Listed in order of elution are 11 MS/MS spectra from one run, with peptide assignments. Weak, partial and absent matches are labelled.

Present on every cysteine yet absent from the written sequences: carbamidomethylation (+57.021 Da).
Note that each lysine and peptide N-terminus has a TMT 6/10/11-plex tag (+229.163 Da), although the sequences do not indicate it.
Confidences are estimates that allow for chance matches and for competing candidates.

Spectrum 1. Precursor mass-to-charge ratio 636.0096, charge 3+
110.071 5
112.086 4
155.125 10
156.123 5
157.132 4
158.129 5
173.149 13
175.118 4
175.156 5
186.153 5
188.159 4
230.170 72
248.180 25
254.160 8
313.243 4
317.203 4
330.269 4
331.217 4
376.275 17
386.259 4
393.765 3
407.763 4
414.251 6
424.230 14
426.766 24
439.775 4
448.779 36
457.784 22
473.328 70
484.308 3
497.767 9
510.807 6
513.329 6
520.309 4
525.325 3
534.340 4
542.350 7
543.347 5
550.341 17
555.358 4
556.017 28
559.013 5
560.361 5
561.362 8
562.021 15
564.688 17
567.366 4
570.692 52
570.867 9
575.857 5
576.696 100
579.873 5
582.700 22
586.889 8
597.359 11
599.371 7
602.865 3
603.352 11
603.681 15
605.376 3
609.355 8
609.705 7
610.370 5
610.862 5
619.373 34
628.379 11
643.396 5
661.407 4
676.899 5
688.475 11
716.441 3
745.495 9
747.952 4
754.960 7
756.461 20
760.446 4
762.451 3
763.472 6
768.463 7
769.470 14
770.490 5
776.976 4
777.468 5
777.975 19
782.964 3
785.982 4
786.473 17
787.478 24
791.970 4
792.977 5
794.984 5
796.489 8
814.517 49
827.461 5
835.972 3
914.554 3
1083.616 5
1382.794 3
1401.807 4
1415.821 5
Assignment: TKGS(+79.97)PRT(+79.97)SPK
Conf.: possible
Could also be: TKGS(+79.97)PRTS(+79.97)PK (possible)
Same sequence; the site is what is uncertain.
Protein: Enhancer of mRNA-decapping protein 4 (EDC4, Q6P2E9)
Measured neutral mass: 1905.007 Da
Assigned peaks under the best match: imm. R-NH3 at 112.09, whole tag at 230.17, b1 at 331.22, y1 at 376.28, b4-H3PO4^2 at 407.76, y6-H3PO4^2 at 448.78, y2 at 473.33, y6^2 at 497.77, b6-H3PO4^2 at 534.34, y3-H2O at 542.35, y3 at 560.36, precursor-H3PO4^3 at 603.35, precursor-H3PO4^3+i at 603.68, y4-H3PO4 at 643.40, b2 at 688.48, b3 at 745.50, b4-H3PO4 at 814.52

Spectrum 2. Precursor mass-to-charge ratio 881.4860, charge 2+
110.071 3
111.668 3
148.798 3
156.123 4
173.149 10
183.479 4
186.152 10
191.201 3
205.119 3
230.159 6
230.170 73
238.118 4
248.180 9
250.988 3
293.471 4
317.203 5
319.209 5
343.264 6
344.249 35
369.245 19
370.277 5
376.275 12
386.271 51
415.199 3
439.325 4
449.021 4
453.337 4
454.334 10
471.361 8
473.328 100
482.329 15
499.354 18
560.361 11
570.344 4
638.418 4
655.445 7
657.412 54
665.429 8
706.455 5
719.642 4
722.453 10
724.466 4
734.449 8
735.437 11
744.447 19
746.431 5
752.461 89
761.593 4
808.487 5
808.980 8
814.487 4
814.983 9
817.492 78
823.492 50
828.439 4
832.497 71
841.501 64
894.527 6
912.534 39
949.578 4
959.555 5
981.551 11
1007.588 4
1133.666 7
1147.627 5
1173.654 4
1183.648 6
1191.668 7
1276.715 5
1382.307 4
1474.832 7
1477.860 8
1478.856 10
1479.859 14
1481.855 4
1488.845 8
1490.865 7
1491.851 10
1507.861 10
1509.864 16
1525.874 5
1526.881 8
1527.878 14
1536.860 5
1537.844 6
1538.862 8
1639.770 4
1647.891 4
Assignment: RLPSS(+79.97)PASPSPK
Conf.: probable
Could also be: none in contention
Modified residues: phosphorylation on S5
Monoisotopic mass: 1760.9592 Da
Precursor error: -1.0 ppm
Bonds covered: 8 of 11
Protein: Band 4.1-like protein 1 (EPB41L1, Q9H4G0)
Measured neutral mass: 1760.957 Da
Assigned peaks: whole tag at 230.17, y1 at 376.28, b1 at 386.27, a2 at 471.36, y2 at 473.33, b2-NH3 at 482.33, b2 at 499.35, y3 at 560.36, y4 at 657.41, b4-H2O at 665.43, y5 at 744.45, b5-H3PO4 at 752.46, precursor-H3PO4^2 at 832.50, y7-H2O at 894.53, y7 at 912.53, y8-H3PO4 at 981.55, b8-H3PO4 at 1007.59, b10-H3PO4 at 1191.67

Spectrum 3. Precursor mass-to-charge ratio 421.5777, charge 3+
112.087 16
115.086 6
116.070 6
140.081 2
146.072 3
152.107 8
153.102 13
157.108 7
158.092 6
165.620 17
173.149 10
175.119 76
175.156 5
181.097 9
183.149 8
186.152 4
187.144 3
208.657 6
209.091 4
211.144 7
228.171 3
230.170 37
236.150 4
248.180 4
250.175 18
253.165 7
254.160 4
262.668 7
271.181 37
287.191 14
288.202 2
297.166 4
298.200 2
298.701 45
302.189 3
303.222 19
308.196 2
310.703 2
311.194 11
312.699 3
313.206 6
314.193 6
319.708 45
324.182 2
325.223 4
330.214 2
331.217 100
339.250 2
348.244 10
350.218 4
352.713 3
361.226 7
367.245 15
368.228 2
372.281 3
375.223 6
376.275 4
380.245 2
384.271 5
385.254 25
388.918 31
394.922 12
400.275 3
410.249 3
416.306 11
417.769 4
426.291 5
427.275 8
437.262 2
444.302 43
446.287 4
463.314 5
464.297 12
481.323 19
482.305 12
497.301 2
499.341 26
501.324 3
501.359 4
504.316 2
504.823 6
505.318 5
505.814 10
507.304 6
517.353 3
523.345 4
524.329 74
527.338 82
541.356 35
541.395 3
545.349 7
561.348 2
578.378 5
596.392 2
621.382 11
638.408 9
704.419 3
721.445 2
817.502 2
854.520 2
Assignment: TLT(+79.97)PPLRR
Conf.: probable
Could also be: T(+79.97)LTPPLRR (unlikely)
Same sequence; the site is what is uncertain.
Modified residues: phosphorylation on T3
Monoisotopic mass: 1261.7111 Da
Precursor error: +0.2 ppm
Bonds covered: 5 of 7
Protein: Zinc finger CCCH domain-containing protein 13 (ZC3H13, Q5T200)
Measured neutral mass: 1261.711 Da
Assigned peaks under the best match: imm. R-NH3 at 112.09, y1-H2O at 157.11, y1-NH3 at 158.09, y1 at 175.12, int. PL-CO at 183.15, int. PL at 211.14, whole tag at 230.17, y4-NH3^2 at 262.67, y4^2 at 271.18, a1 at 303.22, int. PPL at 308.20, y5-NH3^2 at 311.19, y2-H2O at 313.21, y2-NH3 at 314.19, y5^2 at 319.71, b1 at 331.22, y6-H3PO4^2 at 361.23, int. PLR at 367.25, precursor-H3PO4^3 at 388.92, a2 at 416.31, y7-H3PO4^2 at 417.77, b2-H2O at 426.29, y3-NH3 at 427.28, b2 at 444.30, int. PPLR at 464.30, y4-H2O at 523.35, y4-NH3 at 524.33, b3-H3PO4 at 527.34, y4 at 541.36, y5-NH3 at 621.38, y5 at 638.41, b5-H3PO4 at 721.45

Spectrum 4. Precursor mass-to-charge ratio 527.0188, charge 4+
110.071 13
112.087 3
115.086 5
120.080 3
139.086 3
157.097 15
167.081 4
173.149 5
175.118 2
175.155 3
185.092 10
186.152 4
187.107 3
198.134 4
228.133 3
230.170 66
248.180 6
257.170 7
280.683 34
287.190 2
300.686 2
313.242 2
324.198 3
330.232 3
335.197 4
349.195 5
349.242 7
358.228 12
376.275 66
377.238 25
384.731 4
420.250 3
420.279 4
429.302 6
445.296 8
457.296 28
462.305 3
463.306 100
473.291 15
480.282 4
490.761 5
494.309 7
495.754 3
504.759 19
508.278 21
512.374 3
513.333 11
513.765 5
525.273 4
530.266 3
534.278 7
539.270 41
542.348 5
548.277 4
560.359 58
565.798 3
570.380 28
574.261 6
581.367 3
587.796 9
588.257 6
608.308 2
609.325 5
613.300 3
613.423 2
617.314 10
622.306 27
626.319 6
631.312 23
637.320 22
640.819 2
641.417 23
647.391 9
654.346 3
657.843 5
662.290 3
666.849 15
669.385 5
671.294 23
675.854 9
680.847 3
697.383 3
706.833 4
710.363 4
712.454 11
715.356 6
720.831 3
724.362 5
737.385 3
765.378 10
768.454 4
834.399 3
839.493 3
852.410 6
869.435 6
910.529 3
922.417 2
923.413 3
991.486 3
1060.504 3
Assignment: FMEQSRS(+79.97)PSVSPSK
Conf.: confident
Could also be: none in contention
Modified residues: phosphorylation on S7
Monoisotopic mass: 2104.0430 Da
Precursor error: +1.5 ppm
Bonds covered: 11 of 13
Protein: Syndetin (VPS50, Q96JG6)
Measured neutral mass: 2104.046 Da
Assigned peaks: imm. R-NH3 at 112.09, imm. F at 120.08, int. PS-CO at 157.10, int. PS-H2O at 167.08, int. PS at 185.09, int. SV at 187.11, whole tag at 230.17, y3^2 at 280.68, y4^2 at 324.20, a1 at 349.24, y1 at 376.28, b1 at 377.24, y2-H2O at 445.30, y2 at 463.31, a2 at 480.28, b6-H2O^2 at 495.75, b6^2 at 504.76, b2 at 508.28, b7-H3PO4^2 at 539.27, y3-H2O at 542.35, y3 at 560.36, b8-H3PO4^2 at 587.80, b7^2 at 588.26, a3 at 609.33, b9-H3PO4^2 at 631.31, b3 at 637.32, y4 at 647.39, b9-H2O^2 at 671.29, b10-H3PO4^2 at 680.85, b10-H2O^2 at 720.83, b11-H3PO4^2 at 724.36, a4 at 737.39, b4 at 765.38, b5-H2O at 834.40, b5 at 852.41, b6-NH3 at 991.49

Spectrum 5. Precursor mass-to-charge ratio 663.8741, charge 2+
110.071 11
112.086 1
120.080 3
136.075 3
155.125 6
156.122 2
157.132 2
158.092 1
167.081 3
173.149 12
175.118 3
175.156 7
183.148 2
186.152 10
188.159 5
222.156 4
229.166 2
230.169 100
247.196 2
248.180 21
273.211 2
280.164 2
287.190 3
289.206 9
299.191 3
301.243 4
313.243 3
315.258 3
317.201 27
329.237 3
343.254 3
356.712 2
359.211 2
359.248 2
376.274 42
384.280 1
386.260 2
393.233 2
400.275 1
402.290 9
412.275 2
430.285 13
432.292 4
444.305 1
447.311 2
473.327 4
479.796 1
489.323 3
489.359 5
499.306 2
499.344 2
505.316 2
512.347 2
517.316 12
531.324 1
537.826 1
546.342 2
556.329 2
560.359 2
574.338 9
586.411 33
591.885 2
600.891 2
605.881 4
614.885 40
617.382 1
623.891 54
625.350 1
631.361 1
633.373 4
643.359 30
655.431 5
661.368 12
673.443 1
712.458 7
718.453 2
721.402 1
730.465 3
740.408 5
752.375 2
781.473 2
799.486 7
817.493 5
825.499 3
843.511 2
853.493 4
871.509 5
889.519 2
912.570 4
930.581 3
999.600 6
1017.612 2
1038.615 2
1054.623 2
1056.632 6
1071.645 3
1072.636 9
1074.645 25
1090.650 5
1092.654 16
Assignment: SLSGS(+79.97)PLK
Conf.: confident
Could also be: none in contention
Modified residues: phosphorylation on S5
Monoisotopic mass: 1325.7362 Da
Precursor error: -1.9 ppm
Bonds covered: 7 of 7
Protein: Tyrosine-protein kinase BAZ1B (BAZ1B, Q9UIG0)
Measured neutral mass: 1325.734 Da
Assigned peaks: whole tag at 230.17, a1 at 289.21, b1 at 317.20, y1-NH3 at 359.25, y1 at 376.27, a2 at 402.29, b2-H2O at 412.28, b2 at 430.29, a3 at 489.32, y2 at 489.36, b3-H2O at 499.31, b3 at 517.32, a4 at 546.34, b4-H2O at 556.33, b4 at 574.34, y3 at 586.41, precursor-H3PO4^2 at 614.89, b5-H3PO4 at 643.36, y4-H3PO4 at 655.43, y5-H3PO4 at 712.46, b6-H3PO4 at 740.41, y6-H3PO4 at 799.49, b7-H3PO4 at 853.49, y7-H3PO4 at 912.57

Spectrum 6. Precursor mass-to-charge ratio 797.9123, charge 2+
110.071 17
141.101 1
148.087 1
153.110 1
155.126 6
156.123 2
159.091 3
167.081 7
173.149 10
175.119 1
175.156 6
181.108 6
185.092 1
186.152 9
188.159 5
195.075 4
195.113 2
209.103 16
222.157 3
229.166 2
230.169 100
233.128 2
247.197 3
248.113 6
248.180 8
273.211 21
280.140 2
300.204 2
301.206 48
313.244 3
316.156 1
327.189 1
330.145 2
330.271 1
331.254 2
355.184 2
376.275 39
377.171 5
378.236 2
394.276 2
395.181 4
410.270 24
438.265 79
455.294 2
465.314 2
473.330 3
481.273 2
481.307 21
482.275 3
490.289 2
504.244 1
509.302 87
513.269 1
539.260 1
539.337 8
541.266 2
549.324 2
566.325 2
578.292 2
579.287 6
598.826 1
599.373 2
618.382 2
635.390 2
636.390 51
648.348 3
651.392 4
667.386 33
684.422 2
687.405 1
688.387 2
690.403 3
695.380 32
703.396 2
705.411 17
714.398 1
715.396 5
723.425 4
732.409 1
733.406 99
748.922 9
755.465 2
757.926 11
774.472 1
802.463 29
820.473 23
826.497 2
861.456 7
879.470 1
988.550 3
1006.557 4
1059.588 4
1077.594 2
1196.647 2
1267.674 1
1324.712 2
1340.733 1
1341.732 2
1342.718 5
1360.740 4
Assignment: AHAWPS(+79.97)PYK
Conf.: confident
Could also be: none in contention
Modified residues: phosphorylation on S6
Monoisotopic mass: 1593.8111 Da
Precursor error: -0.6 ppm
Bonds covered: 7 of 8
Protein: Retinoic acid-induced protein 3 (GPRC5A, Q8NFJ5)
Measured neutral mass: 1593.810 Da
Assigned peaks: imm. H at 110.07, imm. W at 159.09, int. HA-CO at 181.11, int. HA at 209.10, whole tag at 230.17, a1 at 273.21, b1 at 301.21, y1 at 376.28, int. HAW at 395.18, a2 at 410.27, b2 at 438.27, a3 at 481.31, b3 at 509.30, y2 at 539.34, y7^2 at 579.29, y8-H3PO4^2 at 598.83, y3-H2O at 618.38, y3 at 636.39, a4 at 667.39, b4 at 695.38, y4-H3PO4 at 705.41, precursor-H3PO4^2 at 748.92, y5-H3PO4 at 802.46, b6-H3PO4 at 861.46, y6-H3PO4 at 988.55, y7-H3PO4 at 1059.59, y8-H3PO4 at 1196.65

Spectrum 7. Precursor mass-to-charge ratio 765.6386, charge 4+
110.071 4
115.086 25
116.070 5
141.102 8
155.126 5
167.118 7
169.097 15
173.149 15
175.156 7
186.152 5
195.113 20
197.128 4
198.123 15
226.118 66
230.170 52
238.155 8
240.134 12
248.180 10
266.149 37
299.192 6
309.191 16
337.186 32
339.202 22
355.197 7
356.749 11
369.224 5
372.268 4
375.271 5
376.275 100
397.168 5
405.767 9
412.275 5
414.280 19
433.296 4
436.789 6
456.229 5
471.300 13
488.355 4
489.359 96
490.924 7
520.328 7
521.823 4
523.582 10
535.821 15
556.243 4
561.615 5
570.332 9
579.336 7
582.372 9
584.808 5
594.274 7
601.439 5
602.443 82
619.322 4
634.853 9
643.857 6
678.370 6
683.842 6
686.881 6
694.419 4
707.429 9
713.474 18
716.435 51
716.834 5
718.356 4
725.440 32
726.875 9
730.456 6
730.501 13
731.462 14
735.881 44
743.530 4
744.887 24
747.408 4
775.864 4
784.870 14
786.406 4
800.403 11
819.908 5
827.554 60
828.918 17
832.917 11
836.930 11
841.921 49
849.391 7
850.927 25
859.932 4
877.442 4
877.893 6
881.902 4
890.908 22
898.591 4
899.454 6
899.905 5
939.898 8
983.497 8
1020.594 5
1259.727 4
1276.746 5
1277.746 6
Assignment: KRES(+79.97)ESES(+79.97)DETPPAAPQLIK
Conf.: possible
Could also be: KRES(+79.97)ES(+79.97)ESDETPPAAPQLIK (unlikely); KRES(+79.97)ESESDET(+79.97)PPAAPQLIK (unlikely)
Same sequence; the site is what is uncertain.
Protein: H/ACA ribonucleoprotein complex subunit DKC1 (DKC1, O60832)
Measured neutral mass: 3058.525 Da
Assigned peaks under the best match: whole tag at 230.17, int. PAA at 240.13, int. PPA at 266.15, int. PPAA at 337.19, int. PQL at 339.20, b2^2 at 372.27, y1 at 376.28, y5-NH3^2 at 405.77, y5^2 at 414.28, b3^2 at 436.79, b4-H3PO4^2 at 471.30, y2 at 489.36, b5-H3PO4^2 at 535.82, b9^3 at 556.24, b6-H3PO4^2 at 579.34, y9^2 at 582.37, b5^2 at 584.81, y3 at 602.44, b6-H2O^2 at 619.32, b7-H3PO4^2 at 643.86, b7-H2O^2 at 683.84, y4-NH3 at 713.47, y4 at 730.50, b2 at 743.53, b9-H3PO4^2 at 784.87, y5 at 827.55, b10-H3PO4^2 at 849.39, y6 at 898.59, b11-H2O^2 at 939.90

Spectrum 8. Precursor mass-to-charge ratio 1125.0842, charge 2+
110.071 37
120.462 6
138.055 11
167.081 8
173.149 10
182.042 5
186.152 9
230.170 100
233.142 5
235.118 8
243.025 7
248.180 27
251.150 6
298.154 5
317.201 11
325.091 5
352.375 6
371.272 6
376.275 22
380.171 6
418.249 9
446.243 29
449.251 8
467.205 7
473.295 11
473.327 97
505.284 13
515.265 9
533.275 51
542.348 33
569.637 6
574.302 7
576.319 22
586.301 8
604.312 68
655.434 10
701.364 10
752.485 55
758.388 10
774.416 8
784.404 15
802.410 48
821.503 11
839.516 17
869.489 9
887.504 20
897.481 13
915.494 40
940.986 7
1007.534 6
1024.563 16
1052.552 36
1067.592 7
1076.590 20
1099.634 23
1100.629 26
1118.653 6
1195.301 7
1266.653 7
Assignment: SESAPTLHPYSPLS(+79.97)PK
Conf.: confident
Could also be: none in contention
Modified residues: phosphorylation on S14
Monoisotopic mass: 2248.1546 Da
Precursor error: -0.4 ppm
Bonds covered: 10 of 15
Protein: RelA-associated inhibitor (PPP1R13L, Q8WUF5)
Measured neutral mass: 2248.154 Da
Assigned peaks: imm. H at 110.07, whole tag at 230.17, int. HP at 235.12, int. LH at 251.15, b1 at 317.20, y1 at 376.28, a2 at 418.25, b2 at 446.24, int. PTLH at 449.25, y2 at 473.33, a3 at 505.28, b3-H2O at 515.27, b3 at 533.28, y3-H3PO4 at 542.35, a4 at 576.32, b4-H2O at 586.30, b4 at 604.31, y4-H3PO4 at 655.43, b5 at 701.36, y5-H3PO4 at 752.49, a6 at 774.42, b6-H2O at 784.40, b6 at 802.41, y6-H3PO4 at 839.52, a7 at 887.50, b7-H2O at 897.48, b7 at 915.49, a8 at 1024.56, b8 at 1052.55, y8-H3PO4 at 1099.63, y8-H3PO4+i at 1100.63

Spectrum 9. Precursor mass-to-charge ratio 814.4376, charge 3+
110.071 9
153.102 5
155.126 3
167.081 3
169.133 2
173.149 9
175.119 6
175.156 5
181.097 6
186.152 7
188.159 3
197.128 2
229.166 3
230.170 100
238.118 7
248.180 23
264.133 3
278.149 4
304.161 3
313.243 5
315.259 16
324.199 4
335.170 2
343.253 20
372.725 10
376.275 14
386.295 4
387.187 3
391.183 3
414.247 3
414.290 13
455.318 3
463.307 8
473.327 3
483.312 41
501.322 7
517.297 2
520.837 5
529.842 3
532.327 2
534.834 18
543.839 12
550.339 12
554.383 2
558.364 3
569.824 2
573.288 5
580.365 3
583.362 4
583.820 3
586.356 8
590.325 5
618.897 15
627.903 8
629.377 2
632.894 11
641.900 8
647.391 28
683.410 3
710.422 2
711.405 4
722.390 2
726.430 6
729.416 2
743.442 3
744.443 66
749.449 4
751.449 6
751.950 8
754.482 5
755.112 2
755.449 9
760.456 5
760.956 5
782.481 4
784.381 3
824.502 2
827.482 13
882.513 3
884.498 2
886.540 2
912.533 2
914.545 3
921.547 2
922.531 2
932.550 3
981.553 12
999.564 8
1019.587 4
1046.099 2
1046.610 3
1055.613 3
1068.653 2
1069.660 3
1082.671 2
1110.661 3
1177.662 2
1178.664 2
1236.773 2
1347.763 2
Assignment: LAS(+79.97)PMKPVPGT(+79.97)PPSSK
Conf.: confident
Could also be: none in contention
Modified residues: phosphorylation on S3 and phosphorylation on T11
Monoisotopic mass: 2440.2811 Da
Precursor error: +4.1 ppm
Bonds covered: 8 of 15
Protein: Mediator of RNA polymerase II transcription subunit 1 (MED1, Q15648)
Measured neutral mass: 2440.291 Da
Assigned peaks: int. PV-CO at 169.13, int. PV at 197.13, whole tag at 230.17, a1 at 315.26, y4^2 at 324.20, b1 at 343.25, y5^2 at 372.73, y1 at 376.28, a2 at 386.30, y6-H3PO4^2 at 414.25, b2 at 414.29, int. KP at 455.32, y2 at 463.31, b3-H3PO4 at 483.31, y3-H2O at 532.33, b6-H3PO4^2 at 534.83, y3 at 550.34, int. KPV at 554.38, b4-H3PO4 at 580.37, b7-H3PO4^2 at 583.36, b6^2 at 583.82, int. PMK at 586.36, y4-H2O at 629.38, b8-H3PO4^2 at 632.89, y4 at 647.39, int. PMKP at 683.41, b5-H3PO4 at 711.41, y5-H2O at 726.43, y5 at 744.44, int. PMKPV at 782.48, y6-H3PO4 at 827.48, y7-H3PO4 at 884.50, y8-H3PO4 at 981.55, b6-H3PO4 at 1068.65, b6-H3PO4+i at 1069.66

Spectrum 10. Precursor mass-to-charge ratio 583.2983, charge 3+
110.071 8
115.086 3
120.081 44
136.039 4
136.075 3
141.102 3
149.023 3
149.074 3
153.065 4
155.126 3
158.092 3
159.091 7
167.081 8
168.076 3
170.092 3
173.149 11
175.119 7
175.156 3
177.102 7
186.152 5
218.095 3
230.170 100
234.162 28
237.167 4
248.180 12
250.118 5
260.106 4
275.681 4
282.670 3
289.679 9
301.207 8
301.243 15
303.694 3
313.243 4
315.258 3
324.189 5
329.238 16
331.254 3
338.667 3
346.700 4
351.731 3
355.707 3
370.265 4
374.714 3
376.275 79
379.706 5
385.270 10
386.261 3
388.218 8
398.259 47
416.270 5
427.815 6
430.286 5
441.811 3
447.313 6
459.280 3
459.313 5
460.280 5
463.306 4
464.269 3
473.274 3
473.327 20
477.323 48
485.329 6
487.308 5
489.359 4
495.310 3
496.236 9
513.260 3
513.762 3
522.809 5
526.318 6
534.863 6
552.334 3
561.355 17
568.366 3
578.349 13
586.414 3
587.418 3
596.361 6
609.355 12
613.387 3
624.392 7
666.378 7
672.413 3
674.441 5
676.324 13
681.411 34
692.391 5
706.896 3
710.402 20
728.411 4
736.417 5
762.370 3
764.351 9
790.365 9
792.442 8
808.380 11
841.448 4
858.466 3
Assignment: VS(+79.97)PTNMQGFTK
Conf.: confident
Could also be: none in contention
Modified residues: phosphorylation on S2
Monoisotopic mass: 1746.8782 Da
Precursor error: -2.9 ppm
Bonds covered: 7 of 10
Protein: Histone deacetylase 3 (HDAC3, O15379)
Measured neutral mass: 1746.873 Da
Assigned peaks: imm. F at 120.08, whole tag at 230.17, int. MQ at 260.11, a1 at 301.24, y3-H2O^2 at 303.69, b1 at 329.24, y1 at 376.28, b2-H3PO4 at 398.26, y2-H2O at 459.31, y2 at 477.32, b3-H3PO4 at 495.31, b2 at 496.24, b4-H3PO4 at 596.36, y3 at 624.39, b4-H2O at 676.32, y4 at 681.41, b5-H3PO4 at 710.40, b5-H2O at 790.37, y5-NH3 at 792.44, b5 at 808.38, b6-H3PO4 at 841.45

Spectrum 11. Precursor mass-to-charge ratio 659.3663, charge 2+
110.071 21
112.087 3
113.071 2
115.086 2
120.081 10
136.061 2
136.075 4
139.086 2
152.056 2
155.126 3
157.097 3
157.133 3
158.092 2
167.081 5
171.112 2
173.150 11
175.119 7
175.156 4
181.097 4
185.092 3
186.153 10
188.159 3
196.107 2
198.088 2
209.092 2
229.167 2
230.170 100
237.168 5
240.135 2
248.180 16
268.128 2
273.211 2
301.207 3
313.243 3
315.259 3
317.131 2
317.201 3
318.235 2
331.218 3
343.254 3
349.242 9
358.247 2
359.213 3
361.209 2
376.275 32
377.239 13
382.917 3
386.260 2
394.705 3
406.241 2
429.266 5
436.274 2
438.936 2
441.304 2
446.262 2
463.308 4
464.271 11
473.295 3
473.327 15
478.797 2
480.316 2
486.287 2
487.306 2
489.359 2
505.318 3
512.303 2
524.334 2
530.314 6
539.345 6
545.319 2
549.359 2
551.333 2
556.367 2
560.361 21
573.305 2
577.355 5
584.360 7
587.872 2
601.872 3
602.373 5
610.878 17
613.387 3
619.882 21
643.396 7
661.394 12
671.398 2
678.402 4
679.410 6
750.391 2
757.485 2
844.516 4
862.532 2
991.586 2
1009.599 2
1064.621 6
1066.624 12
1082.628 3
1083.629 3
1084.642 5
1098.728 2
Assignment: FVTT(+79.97)PSK
Conf.: confident
Could also be: none in contention
Modified residues: phosphorylation on T4
Monoisotopic mass: 1316.7147 Da
Precursor error: +2.5 ppm
Bonds covered: 5 of 6
Protein: ETS domain-containing protein Elk-4 (ELK4, P28324)
Measured neutral mass: 1316.718 Da
Assigned peaks: imm. F at 120.08, whole tag at 230.17, a1 at 349.24, y1 at 376.28, b1 at 377.24, y2 at 463.31, a3 at 549.36, y3 at 560.36, b3 at 577.36, y4-H3PO4 at 643.40

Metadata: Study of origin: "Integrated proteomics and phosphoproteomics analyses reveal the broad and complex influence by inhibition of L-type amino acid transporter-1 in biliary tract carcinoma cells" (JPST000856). The sample is from Homo sapiens. Four biliary tract cancer cell lines were treated with the LAT1-specific inhibitor JPH203 to examine changes in protein expression and phosphorylation signalling. Treated and control samples of each cell line were labelled with tandem mass tags and analysed as whole proteome and as IMAC-enriched phosphoproteome, each labelled set split into several fractions. Conditions of this sample: strain: HuCCT1; material: biliary tract cancer cells; extract: IMAC phosphopeptide enrichment. The proteins underwent trypsin digestion. Instrument: Q Exactive.